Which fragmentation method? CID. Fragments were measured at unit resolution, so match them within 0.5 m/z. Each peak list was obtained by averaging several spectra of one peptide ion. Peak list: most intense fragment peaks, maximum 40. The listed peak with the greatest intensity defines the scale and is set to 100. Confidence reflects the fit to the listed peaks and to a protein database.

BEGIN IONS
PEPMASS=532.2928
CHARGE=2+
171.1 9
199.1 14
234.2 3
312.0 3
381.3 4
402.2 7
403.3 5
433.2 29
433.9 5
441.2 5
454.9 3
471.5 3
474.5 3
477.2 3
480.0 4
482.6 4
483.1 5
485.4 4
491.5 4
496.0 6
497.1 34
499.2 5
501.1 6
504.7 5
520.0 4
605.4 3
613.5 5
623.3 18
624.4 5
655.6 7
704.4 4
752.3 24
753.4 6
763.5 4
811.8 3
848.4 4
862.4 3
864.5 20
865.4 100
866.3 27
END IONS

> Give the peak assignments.
234.2 is y2 +SK, 381.3 is y3 +F, 623.3 is y5 +NQ, 752.3 is y6 +E, 865.4 is y7 +L, 433.2 is y7^2+, 199.1 is b2 +VV, 441.2 is b4 +LE, 848.4 is y7-17, 171.1 is a2, 624.4 is y5 M+1, 753.4 is y6 M+1, 866.3 is y7 M+1

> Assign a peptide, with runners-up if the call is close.
VVLENQFSK (0.99)

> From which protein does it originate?
Uncharacterized protein C11D3.14c (SPAC11D3.14c, Q10093), residues 139 to 147.

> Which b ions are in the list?
b2 and b4.

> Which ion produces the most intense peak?
The peak at m/z 865.4 is the ion y7, which here means the last 7 residues (LENQFSK), charge 1+.

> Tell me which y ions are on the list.
y2, y3, y5, y6 and y7.